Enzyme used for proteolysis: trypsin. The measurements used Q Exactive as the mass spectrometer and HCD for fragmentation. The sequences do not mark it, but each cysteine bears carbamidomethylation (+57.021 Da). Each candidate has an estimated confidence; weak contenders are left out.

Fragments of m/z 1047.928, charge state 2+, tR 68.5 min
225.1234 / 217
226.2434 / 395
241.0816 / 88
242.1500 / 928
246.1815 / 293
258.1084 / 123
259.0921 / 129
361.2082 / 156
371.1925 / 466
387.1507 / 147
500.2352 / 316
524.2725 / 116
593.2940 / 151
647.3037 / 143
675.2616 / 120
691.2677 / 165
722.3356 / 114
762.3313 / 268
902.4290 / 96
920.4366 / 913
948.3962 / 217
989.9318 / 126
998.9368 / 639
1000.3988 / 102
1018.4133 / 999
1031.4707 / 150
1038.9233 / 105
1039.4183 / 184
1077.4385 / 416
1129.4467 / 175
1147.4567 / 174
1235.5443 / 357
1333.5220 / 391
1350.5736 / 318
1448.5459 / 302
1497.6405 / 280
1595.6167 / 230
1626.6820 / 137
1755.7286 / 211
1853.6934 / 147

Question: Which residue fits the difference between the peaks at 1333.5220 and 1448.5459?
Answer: Observed 115.0239, residue mass 115.0269, matched to aspartate (D).

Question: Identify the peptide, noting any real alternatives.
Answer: LQEEFDGEEPTES[Phospho]YDVK (almost certain)

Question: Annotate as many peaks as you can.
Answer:
  246.18 y2
  361.21 y3
  524.27 y4
  691.27 y5
  1018.41 y8
  1147.46 y9
  1333.52 y11
  1448.55 y12
  1595.62 y13
  1853.69 y15
  242.15 b2
  371.19 b3
  500.24 b4
  647.30 b5
  762.33 b6
  948.40 b8
  1077.44 b9
  593.29 y5-H3PO4
  722.34 y6-H3PO4
  920.44 y8-H3PO4
  1000.40 y8-H2O
  1129.45 y9-H2O
  1235.54 y11-H3PO4
  1350.57 y12-H3PO4
  1497.64 y13-H3PO4
  1626.68 y14-H3PO4
  1755.73 y15-H3PO4
  225.12 b2-NH3
  998.94 p-H3PO4++
  1038.92 p-H2O++
  1039.42 p-NH3++
  241.08 internal EE-H2O
  258.11 internal QE
  259.09 internal EE
  387.15 internal QEE